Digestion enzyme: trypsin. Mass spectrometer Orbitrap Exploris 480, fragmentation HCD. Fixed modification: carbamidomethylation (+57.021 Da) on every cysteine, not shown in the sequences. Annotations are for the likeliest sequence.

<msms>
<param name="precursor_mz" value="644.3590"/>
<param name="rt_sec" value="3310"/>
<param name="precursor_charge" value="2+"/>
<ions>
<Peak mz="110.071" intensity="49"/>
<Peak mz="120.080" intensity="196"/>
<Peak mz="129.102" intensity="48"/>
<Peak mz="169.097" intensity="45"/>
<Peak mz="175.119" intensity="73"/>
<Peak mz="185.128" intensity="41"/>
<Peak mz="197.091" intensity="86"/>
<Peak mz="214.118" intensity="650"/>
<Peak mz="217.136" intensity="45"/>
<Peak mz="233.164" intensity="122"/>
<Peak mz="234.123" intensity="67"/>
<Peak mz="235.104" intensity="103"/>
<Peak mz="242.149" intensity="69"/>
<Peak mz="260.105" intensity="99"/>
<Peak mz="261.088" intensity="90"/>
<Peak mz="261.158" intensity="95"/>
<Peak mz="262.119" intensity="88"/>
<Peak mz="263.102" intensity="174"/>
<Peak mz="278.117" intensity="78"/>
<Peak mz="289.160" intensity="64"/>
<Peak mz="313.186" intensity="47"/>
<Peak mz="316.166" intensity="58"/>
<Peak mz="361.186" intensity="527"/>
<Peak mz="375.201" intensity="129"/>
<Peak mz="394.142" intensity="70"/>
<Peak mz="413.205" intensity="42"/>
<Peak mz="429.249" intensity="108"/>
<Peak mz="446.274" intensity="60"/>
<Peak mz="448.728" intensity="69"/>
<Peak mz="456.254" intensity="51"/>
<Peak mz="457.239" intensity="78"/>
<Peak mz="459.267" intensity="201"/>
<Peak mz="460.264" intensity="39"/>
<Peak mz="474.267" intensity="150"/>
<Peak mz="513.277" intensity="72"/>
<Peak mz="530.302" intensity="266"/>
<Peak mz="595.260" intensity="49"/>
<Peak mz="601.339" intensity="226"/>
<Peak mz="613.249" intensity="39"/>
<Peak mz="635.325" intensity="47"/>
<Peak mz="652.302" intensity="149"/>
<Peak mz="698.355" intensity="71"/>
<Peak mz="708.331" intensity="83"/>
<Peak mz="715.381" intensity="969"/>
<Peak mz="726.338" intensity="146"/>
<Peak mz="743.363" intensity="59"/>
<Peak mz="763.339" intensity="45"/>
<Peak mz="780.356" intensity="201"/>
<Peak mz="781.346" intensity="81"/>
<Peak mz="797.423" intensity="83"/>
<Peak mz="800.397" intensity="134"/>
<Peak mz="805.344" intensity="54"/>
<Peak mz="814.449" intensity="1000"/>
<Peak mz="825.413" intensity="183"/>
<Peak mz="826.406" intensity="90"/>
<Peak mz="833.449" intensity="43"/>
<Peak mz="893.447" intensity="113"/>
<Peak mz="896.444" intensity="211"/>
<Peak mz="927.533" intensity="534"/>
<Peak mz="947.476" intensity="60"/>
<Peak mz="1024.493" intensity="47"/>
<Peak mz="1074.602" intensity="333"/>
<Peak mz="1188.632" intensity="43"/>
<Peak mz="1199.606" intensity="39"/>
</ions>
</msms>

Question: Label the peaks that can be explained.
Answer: 814.449 (y8), 715.381 (y7), 214.118 (b2), 927.533 (y9), 361.186 (b3), 1074.602 (y10), 530.302 (y5), 601.339 (y6), 459.267 (y4), 120.080 (immonium F), 474.267 (b4), 375.201 (NFL internal), 233.164 (FL-CO internal), 261.158 (FL internal), 262.119 (NF internal), 197.091 (b2-NH3), 797.423 (y8-NH3), 457.239 (b4-NH3), 175.119 (y1), 513.277 (y5-NH3), 698.355 (y7-NH3), 242.149 (AGI internal), 234.123 (NF-CO internal), 289.160 (y2), 446.274 (a4), 456.254 (b4-H2O), 313.186 (AAGI internal)

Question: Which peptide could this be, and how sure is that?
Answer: VNFLVNAAGINR
Estimated confidence: 99%